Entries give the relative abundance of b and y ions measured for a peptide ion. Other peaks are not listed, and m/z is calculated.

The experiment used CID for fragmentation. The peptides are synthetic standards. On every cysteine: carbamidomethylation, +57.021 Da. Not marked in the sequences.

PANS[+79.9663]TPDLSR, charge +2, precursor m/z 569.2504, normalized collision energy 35
175.119 2 y1
262.151 1 y2
283.140 3 b3
375.235 3 y3
428.184 3 y7^2+
450.138 1 b4
485.206 1 y8^2+
520.724 100 y9^2+
551.186 20 b5
587.315 8 y5
688.362 4 y6
763.266 2 b7
855.361 1 y7
876.350 1 b8

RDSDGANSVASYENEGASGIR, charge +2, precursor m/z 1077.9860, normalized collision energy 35
359.167 3 b3
432.257 2 y4
474.194 93 b4
531.216 2 b5
560.315 26 y6
602.253 3 b6
689.358 3 y7
716.296 5 b7
733.811 2 b14^2+
803.401 32 y8
826.843 2 b16^2+
841.392 1 y17^2+
902.396 9 b9
932.443 4 y9
973.433 12 b10
1060.465 62 b11
1095.506 4 y10
1182.539 8 y11
1223.529 6 b12
1253.576 10 y12
1352.571 26 b13
1439.676 18 y14
1466.614 3 b14
1553.719 3 y15
1595.657 17 b15
1624.756 2 y16
1652.678 2 b16
1681.778 100 y17
1723.715 3 b17
1796.805 1 y18
1867.769 4 b19
1883.837 12 y19
1980.853 5 b20
1998.864 2 y20

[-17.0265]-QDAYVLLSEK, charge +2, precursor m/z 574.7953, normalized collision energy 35
276.155 3 y2
298.103 2 b3
363.187 46 y3
426.247 4 y7^2+
461.167 35 b4
476.271 42 y4
519.279 1 y9^2+
560.235 82 b5
589.356 100 y5
673.319 43 b6
688.424 51 y6
786.403 41 b7
851.487 4 y7
873.435 3 b8
1002.478 1 b9

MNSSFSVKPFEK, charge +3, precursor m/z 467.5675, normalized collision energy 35
246.091 10 b2
333.123 1 b3
374.224 1 y6^2+
417.740 3 y7^2+
491.274 4 y8^2+
520.277 4 y4
534.790 7 y9^2+
578.306 68 y10^2+
627.795 28 b11^2+
635.327 100 y11^2+
648.372 3 y5

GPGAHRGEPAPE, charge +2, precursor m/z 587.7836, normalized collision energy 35
245.113 74 y2
283.140 3 b4
316.150 2 y3
381.686 2 b8^2+
413.203 15 y4
420.199 5 b5
430.212 4 b9^2+
446.717 3 y8^2+
465.731 33 b10^2+
482.236 5 y9^2+
510.746 4 y10^2+
514.257 20 b11^2+
559.273 6 y11^2+
576.300 6 b6
633.322 2 b7
755.368 6 y7
762.364 53 b8
859.417 3 b9
892.427 11 y8
930.454 100 b10
963.464 2 y9
1020.486 4 y10
1027.507 1 b11

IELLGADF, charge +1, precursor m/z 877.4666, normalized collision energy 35
281.113 1 y2
356.218 17 b3
409.172 3 y4
469.302 17 b4
522.256 26 y5
526.324 9 b5
597.361 51 b6
635.340 44 y6
712.388 100 b7
764.383 2 y7

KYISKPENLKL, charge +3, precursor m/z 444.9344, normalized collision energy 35
132.102 4 y1
260.197 4 y2
292.166 2 b2
357.213 17 y6^2+
373.281 1 y3
405.250 5 b3
421.261 2 y7^2+
423.740 6 b7^2+
464.777 10 y8^2+
487.324 2 y4
492.282 2 b4
521.319 31 y9^2+
537.303 10 b9^2+
601.351 42 b10^2+
602.850 100 y10^2+
620.377 5 b5
713.419 10 y6
928.546 5 y8
1073.599 1 b9

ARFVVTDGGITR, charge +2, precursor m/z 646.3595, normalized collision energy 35
228.146 3 b2
375.214 1 b3
446.272 2 y4
452.238 1 b9^2+
459.256 2 y9^2+
474.282 3 b4
503.294 100 y5
559.304 2 b11^2+
573.351 5 b5
610.841 3 y11^2+
618.321 15 y6
674.398 2 b6
719.368 12 y7
789.425 96 b7
818.437 13 y8
846.447 1 b8
903.468 6 b9
917.505 7 y9
1016.552 7 b10
1064.573 17 y10
1117.600 4 b11

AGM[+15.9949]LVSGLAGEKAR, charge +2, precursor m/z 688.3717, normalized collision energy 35
276.101 10 b3
374.251 10 y3
389.185 10 b4
488.254 14 b5
550.825 7 y11^2+
560.315 24 y5
624.342 10 y12^2+
631.352 28 y6
632.307 14 b7
652.853 3 y13^2+
744.436 7 y7
745.391 10 b8
801.458 38 y8
816.428 7 b9
888.490 100 y9
987.558 28 y10
1002.492 3 b11
1100.642 10 y11

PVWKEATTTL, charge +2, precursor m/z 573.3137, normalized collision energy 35
197.128 25 b2
233.150 23 y2
334.197 5 y3
383.208 10 b3
406.719 3 b7^2+
435.245 11 y4
457.243 6 b8^2+
506.282 3 y5
507.766 67 b9^2+
511.303 9 b4
524.787 5 y9^2+
635.325 5 y6
640.345 5 b5
711.382 28 b6
763.420 14 y7
812.430 22 b7
913.478 29 b8
949.499 100 y8
1014.525 11 b9
1048.567 7 y9